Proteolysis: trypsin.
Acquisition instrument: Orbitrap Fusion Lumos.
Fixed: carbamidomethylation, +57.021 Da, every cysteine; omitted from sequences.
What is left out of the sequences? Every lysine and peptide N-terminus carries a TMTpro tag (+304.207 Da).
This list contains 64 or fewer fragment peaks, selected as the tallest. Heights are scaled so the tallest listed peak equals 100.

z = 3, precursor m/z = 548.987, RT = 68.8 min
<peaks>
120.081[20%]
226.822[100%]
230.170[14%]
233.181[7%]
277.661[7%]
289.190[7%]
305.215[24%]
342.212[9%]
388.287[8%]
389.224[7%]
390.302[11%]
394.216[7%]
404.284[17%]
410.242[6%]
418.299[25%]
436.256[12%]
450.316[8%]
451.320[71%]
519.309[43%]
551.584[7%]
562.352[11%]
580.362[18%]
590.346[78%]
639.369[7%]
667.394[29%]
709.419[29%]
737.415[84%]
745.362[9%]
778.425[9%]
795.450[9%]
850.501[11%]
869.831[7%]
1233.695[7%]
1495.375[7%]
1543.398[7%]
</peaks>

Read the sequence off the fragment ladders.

From precursor m/z 548.987 and charge 3+, the neutral mass comes to 1643.939 Da.

y ions read from the C-terminal end; the starting point is water plus a proton (19.018):
y1 451.320: +432.302 = K(+304.21)
y2 580.362: +129.042 = E
y3 667.394: +87.032 = S
y4 795.450: +128.056 = Q
Whole peptide (MH+) minus the last y ion: 849.50 = residues not identified by this step

The b series is read from the N-terminus and starts from a proton (1.007):
b1 404.284: +403.277 = V with the terminal +304.21
b2 519.309: +115.025 = D
b3 590.346: +71.037 = A
b4 737.415: +147.069 = F
b5 850.501: +113.086 = L/I

The match is the peptide VDAFIQSEK. Its calculated mass is 1643.938 Da. The ladders do not distinguish L from I.

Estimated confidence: 99%
Explained peaks:
120.081 → imm F
305.215 → whole tag
389.224 → y4-H2O 2+
404.284 → b1
451.320 → y1
519.309 → b2
562.352 → a3
580.362 → y2
590.346 → b3
667.394 → y3
709.419 → a4
737.415 → b4
778.425 → y4-NH3
795.450 → y4
850.501 → b5